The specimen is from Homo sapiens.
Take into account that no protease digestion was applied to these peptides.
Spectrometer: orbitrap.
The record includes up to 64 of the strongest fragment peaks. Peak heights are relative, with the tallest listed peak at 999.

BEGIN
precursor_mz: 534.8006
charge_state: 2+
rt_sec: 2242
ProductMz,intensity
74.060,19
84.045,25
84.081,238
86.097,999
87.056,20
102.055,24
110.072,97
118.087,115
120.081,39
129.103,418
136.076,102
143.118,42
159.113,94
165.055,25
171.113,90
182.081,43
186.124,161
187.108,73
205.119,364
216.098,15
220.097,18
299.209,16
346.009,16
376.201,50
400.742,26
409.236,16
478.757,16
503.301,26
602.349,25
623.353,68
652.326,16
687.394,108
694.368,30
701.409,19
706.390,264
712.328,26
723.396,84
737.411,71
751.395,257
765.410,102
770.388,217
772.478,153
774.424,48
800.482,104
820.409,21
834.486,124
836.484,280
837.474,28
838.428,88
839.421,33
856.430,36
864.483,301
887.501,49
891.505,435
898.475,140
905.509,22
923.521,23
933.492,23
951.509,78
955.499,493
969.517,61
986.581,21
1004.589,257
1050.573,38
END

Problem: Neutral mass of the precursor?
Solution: Subtract 1.00728 from the m/z and multiply the result by 2: 1067.587 Da.

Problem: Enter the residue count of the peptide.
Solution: 9 residues long.

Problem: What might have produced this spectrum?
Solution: IGKM[+15.9949]RYVSV
Confidence in the match: 0.99
Runners-up: n/a

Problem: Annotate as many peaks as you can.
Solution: y1 (118.087); y2 (205.119); y5 (623.353); y6 (770.388); y7 (898.475); y8 (955.499); b2 (171.113); b3 (299.209); b5 (602.349); b6 (765.410); b7 (864.483); b8 (951.509); y2-18 (187.108); y6-64 (706.390); y7-64 (834.486); y8-64 (891.505); b6-64 (701.409); b7-64 (800.482); b8-18 (933.492); a2 (143.118); a6 (737.411); a7 (836.484); a8 (923.521); GK internal (186.124); immonium K-17 (84.081); immonium L/I (86.097); immonium Y (136.076)

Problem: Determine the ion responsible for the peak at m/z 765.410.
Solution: At m/z 765.410 the ion is b6, which denotes the first 6 residues (IGKMRY), charge 1+.

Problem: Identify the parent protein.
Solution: Activated RNA polymerase II transcriptional coactivator p15 (SUB1, P53999), residues 66 to 74.